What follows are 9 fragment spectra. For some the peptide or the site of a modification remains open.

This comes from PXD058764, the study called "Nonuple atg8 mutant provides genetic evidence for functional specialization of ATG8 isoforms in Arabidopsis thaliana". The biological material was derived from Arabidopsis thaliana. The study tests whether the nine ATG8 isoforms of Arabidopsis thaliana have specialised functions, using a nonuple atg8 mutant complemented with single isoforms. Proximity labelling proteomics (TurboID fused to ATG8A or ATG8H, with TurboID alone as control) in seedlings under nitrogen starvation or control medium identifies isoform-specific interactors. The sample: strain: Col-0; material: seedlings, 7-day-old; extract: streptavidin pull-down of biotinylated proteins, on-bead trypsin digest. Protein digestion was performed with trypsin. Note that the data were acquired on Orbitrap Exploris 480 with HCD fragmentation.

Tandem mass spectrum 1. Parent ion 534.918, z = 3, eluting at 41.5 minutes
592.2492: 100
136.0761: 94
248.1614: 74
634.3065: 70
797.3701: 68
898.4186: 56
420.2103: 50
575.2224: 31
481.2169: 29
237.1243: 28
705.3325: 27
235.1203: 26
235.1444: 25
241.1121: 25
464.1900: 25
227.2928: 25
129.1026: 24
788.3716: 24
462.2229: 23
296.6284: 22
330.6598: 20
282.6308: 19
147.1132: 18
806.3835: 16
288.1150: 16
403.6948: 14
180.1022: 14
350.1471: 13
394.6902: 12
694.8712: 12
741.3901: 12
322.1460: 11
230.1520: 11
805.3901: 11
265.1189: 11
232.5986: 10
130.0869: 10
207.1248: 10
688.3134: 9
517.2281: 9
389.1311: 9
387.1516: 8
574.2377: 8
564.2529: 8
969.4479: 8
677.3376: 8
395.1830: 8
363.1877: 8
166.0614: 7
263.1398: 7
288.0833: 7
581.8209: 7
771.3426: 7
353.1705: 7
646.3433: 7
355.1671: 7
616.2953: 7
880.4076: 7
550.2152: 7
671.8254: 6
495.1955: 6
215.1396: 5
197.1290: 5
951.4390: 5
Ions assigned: nothing assigned
Top candidate: no reliable match
Precursor neutral mass: 1601.732 Da

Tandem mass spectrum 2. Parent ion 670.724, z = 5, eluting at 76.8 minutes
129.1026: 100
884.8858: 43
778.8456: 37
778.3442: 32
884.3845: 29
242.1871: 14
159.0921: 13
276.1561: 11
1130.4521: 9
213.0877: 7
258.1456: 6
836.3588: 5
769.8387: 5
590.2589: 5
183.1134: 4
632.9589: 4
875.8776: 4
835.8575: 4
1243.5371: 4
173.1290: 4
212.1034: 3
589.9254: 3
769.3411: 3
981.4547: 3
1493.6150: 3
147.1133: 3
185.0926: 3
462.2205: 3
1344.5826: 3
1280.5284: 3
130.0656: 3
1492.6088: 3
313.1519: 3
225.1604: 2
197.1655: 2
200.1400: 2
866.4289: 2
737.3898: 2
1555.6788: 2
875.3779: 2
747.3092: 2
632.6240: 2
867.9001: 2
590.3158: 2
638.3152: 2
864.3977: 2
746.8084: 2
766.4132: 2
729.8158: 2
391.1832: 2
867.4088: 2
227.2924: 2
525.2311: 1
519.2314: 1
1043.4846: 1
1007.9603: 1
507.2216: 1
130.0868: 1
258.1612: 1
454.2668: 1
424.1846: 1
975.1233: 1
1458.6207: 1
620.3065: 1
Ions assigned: nothing assigned
Top candidate: none found
Precursor neutral mass: 3348.584 Da

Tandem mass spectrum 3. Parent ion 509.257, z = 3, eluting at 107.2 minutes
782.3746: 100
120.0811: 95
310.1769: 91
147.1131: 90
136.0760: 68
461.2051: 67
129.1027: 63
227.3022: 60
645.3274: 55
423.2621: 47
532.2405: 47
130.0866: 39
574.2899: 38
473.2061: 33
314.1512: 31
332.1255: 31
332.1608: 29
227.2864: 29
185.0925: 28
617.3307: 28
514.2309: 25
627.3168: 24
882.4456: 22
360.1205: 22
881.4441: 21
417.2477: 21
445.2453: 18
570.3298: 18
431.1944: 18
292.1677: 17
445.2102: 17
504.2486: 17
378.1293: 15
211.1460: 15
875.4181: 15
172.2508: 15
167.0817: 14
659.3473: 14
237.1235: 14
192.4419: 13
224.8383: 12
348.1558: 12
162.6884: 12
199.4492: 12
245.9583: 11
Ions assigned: nothing assigned
Top candidate: unknown
Precursor neutral mass: 1524.749 Da

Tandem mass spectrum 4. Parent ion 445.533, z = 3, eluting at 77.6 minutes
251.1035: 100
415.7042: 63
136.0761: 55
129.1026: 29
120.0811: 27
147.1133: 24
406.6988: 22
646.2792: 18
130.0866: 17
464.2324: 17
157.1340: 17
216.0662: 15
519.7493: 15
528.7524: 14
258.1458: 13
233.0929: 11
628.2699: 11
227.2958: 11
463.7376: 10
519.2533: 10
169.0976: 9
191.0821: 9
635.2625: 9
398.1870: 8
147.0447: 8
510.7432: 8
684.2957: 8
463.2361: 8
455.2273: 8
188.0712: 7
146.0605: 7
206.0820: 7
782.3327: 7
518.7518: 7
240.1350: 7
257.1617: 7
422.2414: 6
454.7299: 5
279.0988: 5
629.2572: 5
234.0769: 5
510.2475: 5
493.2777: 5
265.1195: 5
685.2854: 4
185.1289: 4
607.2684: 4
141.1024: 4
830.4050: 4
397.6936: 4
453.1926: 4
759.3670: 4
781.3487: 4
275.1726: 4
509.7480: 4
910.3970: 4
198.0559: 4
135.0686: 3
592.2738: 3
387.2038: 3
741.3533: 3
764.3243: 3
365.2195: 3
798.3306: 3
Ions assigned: nothing assigned
Top candidate: unidentified
Precursor neutral mass: 1333.577 Da

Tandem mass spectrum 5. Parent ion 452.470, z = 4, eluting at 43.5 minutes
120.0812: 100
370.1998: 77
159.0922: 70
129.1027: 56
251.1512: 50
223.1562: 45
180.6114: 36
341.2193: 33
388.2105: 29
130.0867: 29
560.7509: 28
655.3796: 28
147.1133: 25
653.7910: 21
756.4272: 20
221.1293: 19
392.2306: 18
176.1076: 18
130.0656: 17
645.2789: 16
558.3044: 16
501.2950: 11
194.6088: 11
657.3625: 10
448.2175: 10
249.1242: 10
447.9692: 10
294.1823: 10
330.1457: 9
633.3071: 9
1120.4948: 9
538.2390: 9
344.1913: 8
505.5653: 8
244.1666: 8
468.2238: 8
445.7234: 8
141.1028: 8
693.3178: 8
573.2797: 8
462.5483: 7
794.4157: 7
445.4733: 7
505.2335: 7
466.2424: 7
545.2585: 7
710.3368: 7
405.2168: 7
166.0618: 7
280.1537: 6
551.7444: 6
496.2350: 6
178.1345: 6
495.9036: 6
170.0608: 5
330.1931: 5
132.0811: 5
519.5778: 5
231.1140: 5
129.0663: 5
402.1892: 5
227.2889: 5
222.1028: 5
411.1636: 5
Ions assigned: nothing assigned
Top candidate: not identified
Precursor neutral mass: 1805.851 Da

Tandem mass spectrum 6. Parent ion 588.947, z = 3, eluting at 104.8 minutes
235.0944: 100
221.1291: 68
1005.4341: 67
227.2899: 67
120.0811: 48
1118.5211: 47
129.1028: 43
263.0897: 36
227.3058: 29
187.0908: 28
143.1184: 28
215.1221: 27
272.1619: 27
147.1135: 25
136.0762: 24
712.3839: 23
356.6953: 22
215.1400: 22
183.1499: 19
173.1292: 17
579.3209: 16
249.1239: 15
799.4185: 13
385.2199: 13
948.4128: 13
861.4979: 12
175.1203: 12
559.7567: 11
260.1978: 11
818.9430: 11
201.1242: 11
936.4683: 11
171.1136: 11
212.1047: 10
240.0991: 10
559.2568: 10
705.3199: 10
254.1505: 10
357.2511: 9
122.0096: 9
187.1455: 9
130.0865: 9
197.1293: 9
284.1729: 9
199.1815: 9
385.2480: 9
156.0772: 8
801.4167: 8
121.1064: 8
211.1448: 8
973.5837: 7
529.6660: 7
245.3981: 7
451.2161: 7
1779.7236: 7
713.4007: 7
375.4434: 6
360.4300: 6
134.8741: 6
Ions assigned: {"y1": 147.1135, "y2": 284.1729, "y3": 385.2199, "y6": 712.3839, "y6++": 356.6953, "y7": 799.4185, "y8": 948.4128, "y9": 1005.4341, "y10": 1118.5211, "b2": 263.0897, "y1-H2O": 129.1028, "y1-NH3": 130.0865, "a1": 122.0096, "a2": 235.0944, "int LTG-H2O": 254.1505, "int LTG": 272.1619, "int LLTG": 385.2480}
Top candidate: C[+45.9877]LLTGILGC[+45.9877]SPVMTHK, probability 99%
Theoretical neutral mass: 1763.8265 Da
Precursor neutral mass: 1763.819 Da

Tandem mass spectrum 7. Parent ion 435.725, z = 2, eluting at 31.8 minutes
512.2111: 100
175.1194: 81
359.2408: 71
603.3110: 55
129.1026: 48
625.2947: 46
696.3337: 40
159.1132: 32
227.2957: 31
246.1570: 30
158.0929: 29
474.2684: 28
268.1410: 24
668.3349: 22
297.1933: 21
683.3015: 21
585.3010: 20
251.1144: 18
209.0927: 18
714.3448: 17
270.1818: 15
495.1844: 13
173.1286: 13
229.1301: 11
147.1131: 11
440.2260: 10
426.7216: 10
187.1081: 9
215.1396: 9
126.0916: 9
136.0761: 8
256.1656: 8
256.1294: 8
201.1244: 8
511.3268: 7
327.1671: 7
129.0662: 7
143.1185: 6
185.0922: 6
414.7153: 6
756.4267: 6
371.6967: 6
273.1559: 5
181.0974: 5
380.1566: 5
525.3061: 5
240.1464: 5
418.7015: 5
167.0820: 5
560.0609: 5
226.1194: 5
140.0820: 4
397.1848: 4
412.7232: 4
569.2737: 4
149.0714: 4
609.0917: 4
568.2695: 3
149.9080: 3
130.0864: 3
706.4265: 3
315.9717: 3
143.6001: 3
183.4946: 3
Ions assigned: {"y1": 175.1194, "y2": 246.1570, "y4": 474.2684, "y5": 603.3110, "b2": 268.1410, "b3": 397.1848, "b5": 625.2947, "b6": 696.3337, "y1-NH3": 158.0929, "y2-NH3": 229.1301, "y5-H2O": 585.3010, "y6-NH3++": 371.6967, "b2-NH3": 251.1144, "b3-NH3": 380.1566, "a2": 240.1464, "a6": 668.3349, "p-H2O++": 426.7216}
Top candidate: [-17.0265]-QREEVAR, probability 35%
Precursor neutral mass: 869.435 Da

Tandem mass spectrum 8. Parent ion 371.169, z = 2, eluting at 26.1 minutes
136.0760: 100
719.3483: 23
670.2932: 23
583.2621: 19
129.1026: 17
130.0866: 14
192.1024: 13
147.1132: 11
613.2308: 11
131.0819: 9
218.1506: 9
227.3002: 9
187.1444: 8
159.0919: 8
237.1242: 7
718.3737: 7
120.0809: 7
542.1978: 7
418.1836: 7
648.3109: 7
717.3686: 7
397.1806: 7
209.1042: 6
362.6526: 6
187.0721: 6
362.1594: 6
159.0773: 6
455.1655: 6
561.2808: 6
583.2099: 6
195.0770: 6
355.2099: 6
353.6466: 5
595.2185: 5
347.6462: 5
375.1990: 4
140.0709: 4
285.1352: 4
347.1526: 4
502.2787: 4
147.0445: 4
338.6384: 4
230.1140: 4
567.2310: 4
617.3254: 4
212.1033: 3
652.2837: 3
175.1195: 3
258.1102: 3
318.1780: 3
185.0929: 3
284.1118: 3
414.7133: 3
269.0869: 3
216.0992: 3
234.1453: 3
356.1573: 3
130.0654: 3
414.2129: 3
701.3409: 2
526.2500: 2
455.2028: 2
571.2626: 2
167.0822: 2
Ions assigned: nothing assigned
Top candidate: no reliable match
Precursor neutral mass: 740.323 Da

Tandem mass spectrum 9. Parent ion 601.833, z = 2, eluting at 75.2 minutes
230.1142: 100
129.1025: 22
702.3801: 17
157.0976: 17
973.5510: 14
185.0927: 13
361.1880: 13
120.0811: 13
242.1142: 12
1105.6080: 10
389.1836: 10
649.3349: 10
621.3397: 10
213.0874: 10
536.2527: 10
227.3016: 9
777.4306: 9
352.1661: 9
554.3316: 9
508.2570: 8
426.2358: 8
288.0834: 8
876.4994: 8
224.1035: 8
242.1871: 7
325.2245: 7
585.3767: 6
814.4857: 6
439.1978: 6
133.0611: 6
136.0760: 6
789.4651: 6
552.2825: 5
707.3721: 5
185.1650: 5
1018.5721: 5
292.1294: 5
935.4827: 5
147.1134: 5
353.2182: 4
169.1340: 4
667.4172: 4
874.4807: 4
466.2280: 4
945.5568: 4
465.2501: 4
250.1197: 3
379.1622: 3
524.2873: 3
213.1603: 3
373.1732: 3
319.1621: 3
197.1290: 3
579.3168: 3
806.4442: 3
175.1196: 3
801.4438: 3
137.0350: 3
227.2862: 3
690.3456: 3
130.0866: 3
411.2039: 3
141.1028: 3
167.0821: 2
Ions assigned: nothing assigned
Top candidate: unknown
Precursor neutral mass: 1201.651 Da